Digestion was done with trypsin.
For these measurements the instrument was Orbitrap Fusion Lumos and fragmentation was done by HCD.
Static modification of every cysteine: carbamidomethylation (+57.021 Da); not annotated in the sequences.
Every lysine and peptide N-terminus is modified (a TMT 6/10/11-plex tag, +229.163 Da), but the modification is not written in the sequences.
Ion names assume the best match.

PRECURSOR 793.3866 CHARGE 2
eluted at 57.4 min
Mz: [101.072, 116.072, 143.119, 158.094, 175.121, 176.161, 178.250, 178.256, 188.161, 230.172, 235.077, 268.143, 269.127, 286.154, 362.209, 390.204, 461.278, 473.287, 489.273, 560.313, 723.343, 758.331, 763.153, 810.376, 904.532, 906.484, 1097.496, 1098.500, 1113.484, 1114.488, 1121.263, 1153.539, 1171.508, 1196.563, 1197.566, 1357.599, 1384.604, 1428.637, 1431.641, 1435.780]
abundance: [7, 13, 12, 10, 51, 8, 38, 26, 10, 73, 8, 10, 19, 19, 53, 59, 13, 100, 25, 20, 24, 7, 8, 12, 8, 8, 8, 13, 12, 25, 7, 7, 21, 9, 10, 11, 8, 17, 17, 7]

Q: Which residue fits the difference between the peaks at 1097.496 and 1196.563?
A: The separation is 99.067, consistent with valine (V) at residue mass 99.068.

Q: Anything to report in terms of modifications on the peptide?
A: Reportable modification: yes; dioxidation on M4.

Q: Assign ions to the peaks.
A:
| m/z | ion |
|---|---|
| 175.121 | y1+ |
| 473.287 | y4+ |
| 1097.496 | y10+ |
| 1196.563 | y11+ |
| 390.204 | b1+ |
| 489.273 | b2+ |
| 560.313 | b3+ |
| 723.343 | b4+ |
| 810.376 | b5+ |
| 1113.484 | b8+ |
| 158.094 | y1-NH3+ |
| 286.154 | y2-NH3+ |
| 362.209 | a1+ |
| 461.278 | a2+ |
| 235.077 | int. AM(+31.99) |
| 101.072 | imm(Q) |
| 230.172 | tag ion |
| 1197.566 | y11+ iso1 |

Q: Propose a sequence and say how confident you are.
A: CVAM(+31.99)SSTDGLQR - 90%

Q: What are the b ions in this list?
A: b1, b2, b3, b4, b5 and b8.

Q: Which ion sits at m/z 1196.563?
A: m/z 1196.563 represents y11+, namely the last 11 residues (VAMSSTDGLQR), charge 1+.